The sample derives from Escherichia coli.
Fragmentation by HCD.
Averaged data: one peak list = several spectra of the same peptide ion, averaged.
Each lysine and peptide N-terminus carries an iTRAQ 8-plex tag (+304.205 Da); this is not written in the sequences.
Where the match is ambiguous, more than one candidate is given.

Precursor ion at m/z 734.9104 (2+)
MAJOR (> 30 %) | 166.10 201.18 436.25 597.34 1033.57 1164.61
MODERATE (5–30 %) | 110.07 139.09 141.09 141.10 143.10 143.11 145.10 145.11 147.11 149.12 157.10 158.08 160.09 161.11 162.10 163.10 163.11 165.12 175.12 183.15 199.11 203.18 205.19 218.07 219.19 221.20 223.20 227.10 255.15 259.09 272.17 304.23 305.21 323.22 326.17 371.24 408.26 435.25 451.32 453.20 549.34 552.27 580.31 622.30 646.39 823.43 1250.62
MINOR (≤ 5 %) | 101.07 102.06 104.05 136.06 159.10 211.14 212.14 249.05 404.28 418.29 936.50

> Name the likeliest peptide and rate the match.
MPLPEPEVPR
Match probability: 0.99
Close rivals: n/a

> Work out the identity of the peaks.
175.12 y1, 272.17 y2, 371.24 y3, 597.34 y5, 823.43 y7, 1033.57 y9, 436.25 b1, 646.39 b3, 255.15 y2-NH3, 580.31 y5-NH3, 408.26 a1, 183.15 PL-CO internal, 199.11 PE-CO internal, 211.14 PL internal, 227.10 PE internal, 326.17 PEV internal, 453.20 PEPE internal, 552.27 PEPEV internal, 102.06 Imm-E, 104.05 Imm-M, 305.21 cleaved tag

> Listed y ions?
y1, y2, y3, y5, y7 and y9.

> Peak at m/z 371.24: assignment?
Assignment for m/z 371.24: y3, i.e. the last 3 residues (VPR), charge 1+.